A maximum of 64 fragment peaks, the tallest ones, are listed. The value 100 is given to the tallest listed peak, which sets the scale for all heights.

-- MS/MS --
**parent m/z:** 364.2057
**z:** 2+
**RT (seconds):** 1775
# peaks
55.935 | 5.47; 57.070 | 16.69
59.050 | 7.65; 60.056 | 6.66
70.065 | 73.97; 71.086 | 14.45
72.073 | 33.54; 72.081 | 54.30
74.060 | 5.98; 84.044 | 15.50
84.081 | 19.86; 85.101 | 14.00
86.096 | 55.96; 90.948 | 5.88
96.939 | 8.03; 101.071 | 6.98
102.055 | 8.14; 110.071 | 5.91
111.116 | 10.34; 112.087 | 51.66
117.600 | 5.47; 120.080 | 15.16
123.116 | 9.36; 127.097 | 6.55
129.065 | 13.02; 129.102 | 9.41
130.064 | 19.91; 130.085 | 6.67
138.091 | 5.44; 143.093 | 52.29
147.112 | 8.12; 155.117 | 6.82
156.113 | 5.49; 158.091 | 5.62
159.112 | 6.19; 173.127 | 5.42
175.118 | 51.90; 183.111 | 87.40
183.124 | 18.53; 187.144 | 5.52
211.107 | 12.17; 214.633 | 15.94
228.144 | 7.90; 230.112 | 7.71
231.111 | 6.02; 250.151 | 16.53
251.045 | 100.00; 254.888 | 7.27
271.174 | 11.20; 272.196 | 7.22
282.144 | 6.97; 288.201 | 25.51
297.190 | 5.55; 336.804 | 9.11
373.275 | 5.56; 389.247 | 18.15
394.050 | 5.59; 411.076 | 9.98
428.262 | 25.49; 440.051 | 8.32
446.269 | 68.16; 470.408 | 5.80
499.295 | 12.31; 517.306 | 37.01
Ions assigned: 175.118 (y1 +R), 288.201 (y2 +L), 389.247 (y3 +T), 446.269 (y4 +G), 517.306 (y5 +A), 211.107 (b2 +[Gln->pyro-Glu]-QV), 282.144 (b3 +A), 158.091 (y1-NH3), 271.174 (y2-NH3), 428.262 (y4-H2O), 214.633 (y4-H2O++), 499.295 (y5-H2O), 250.151 (y5-H2O++), 84.044 (a1), 183.111 (a2), 129.065 (internal-AG), 230.112 (internal-AGT), 72.081 (Imm-V), 74.060 (Imm-T), 86.096 (Imm-L/I), 101.071 (Imm-Q), 112.087 (Imm-R-NH3)
Putative peptide: [Gln->pyro-Glu]-QVAGTLR 98%
Elemental formula: C31H54N10O10
Theoretical neutral mass: 726.4024 Da
Bonds covered: 5 of 6
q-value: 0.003
Protein match: ATP synthase subunit alpha (atpA, A0A0K2G725)
Position in protein: 377-383
Observed mass: 726.397 Da
Stretches of unproven order: Q1-V2

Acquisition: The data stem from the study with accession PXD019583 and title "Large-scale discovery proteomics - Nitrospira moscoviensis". The sample material stems from Nitrospira moscoviensis. The sample: run type: fraction series; strain: M-1; genome: NZ_CP011801.1; material: cells; medium: NOB mineral salts medium with nitrite; setting: membrane bioreactor, steady state; extract: soluble protein fraction, high pH reversed-phase fractionated; fraction: high pH fraction 2. Cleavage enzyme: trypsin. What were the spectra measured on? Q Exactive.